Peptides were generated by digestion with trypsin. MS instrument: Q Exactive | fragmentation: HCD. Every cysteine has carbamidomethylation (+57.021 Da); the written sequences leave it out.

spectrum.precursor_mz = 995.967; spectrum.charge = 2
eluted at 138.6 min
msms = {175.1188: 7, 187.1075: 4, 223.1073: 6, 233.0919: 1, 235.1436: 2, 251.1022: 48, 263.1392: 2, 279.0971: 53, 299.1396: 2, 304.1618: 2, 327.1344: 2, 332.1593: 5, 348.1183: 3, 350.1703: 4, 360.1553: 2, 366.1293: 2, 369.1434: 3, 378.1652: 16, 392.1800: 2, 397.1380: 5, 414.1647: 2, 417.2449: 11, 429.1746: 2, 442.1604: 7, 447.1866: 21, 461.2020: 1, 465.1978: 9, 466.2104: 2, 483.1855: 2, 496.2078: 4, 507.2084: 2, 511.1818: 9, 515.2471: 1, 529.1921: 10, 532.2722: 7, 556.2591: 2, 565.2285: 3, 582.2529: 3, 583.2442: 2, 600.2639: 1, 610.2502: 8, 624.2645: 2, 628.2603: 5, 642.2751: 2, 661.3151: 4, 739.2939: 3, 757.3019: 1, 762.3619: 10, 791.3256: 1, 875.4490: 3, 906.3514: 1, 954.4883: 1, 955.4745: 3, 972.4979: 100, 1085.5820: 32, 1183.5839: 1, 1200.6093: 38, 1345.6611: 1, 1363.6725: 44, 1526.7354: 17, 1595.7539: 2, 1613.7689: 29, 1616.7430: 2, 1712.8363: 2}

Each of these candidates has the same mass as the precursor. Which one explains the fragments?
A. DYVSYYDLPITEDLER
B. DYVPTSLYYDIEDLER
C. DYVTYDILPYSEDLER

Answer: A
b and y ions with a match: 20 for A, 9 for B and 11 for C.

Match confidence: 99%
Marked peaks: y_1 (175.1188); VS internal (187.1075); YV-CO internal (235.1436); a_2 (251.1022); YV internal (263.1392); b_2 (279.0971); YY-CO internal (299.1396); y_2 (304.1618); YY internal (327.1344); a_3 (350.1703); b_3-H2O (360.1553); b_3 (378.1652); YDL internal (392.1800); SYY internal (414.1647); y_3 (417.2449); YYD internal (442.1604); b_4-H2O (447.1866); b_4 (465.1978); y_4-NH3 (515.2471); SYYD internal (529.1921); y_4 (532.2722); PITED internal (556.2591); a_5 (600.2639); b_5-H2O (610.2502); b_5 (628.2603); y_5 (661.3151); y_6 (762.3619); b_6 (791.3256); y_7 (875.4490); b_7 (906.3514); y_8-H2O (954.4883); y_8-NH3 (955.4745); y_8 (972.4979); y_9 (1085.5820); y_10-NH3 (1183.5839); y_10 (1200.6093); y_11-H2O (1345.6611); y_11 (1363.6725); y_12 (1526.7354); y_13-H2O (1595.7539); y_13 (1613.7689); y_14 (1712.8363)